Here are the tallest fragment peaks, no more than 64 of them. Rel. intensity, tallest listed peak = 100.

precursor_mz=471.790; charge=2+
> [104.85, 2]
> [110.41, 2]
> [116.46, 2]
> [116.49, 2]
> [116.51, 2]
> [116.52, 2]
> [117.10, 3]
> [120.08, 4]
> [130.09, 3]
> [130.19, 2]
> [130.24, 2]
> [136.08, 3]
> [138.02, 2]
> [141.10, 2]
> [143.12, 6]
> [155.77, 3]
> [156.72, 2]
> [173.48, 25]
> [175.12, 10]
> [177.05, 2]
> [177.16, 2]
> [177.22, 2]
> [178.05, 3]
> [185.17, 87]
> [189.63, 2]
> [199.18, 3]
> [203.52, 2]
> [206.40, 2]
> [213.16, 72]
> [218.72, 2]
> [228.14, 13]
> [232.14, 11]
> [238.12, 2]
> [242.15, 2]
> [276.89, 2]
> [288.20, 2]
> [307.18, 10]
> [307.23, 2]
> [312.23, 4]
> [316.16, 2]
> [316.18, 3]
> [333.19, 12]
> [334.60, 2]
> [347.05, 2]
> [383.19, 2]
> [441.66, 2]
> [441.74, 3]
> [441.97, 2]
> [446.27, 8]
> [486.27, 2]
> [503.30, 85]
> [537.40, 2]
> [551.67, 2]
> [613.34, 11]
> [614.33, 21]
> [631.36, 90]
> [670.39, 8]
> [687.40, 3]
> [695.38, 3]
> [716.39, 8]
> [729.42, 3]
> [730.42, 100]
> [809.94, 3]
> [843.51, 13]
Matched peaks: 175.12 y1; 232.14 y2; 333.19 y3; 446.27 y4; 503.30 y5; 631.36 y6; 316.18 y6++; 730.42 y7; 843.51 y8; 213.16 b2; 312.23 b3; 316.16 y3-NH3; 486.27 y5-NH3; 613.34 y6-H2O; 614.33 y6-NH3; 307.18 y6-H2O++; 185.17 a2; 228.14 internal VQ
Rank 1: VLVQGITGR, probability 99%
Modifications: none
Elemental formula: C41H75N13O12
Explained intensity: 79%
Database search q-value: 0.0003
From protein: Succinate--CoA ligase [ADP-forming] subunit alpha (sucCD, Q72A60)
Taxon: Nitratidesulfovibrio vulgaris
Precursor neutral mass: 941.565 Da
Order not shown by the fragments: none

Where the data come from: Sample organism: Nitratidesulfovibrio vulgaris str. Hildenborough. The sample: strain: Hildenborough DSM 644; material: whole cell pellet; treatment: no sulfamethoxazole; dose: 0 µM; medium: hydrogen, acetate, sulfate; time: day 31, late stationary phase; extract: tryptic digest of crude extract. Protease used: trypsin. For these measurements the instrument was Orbitrap Fusion and fragmentation was done by HCD.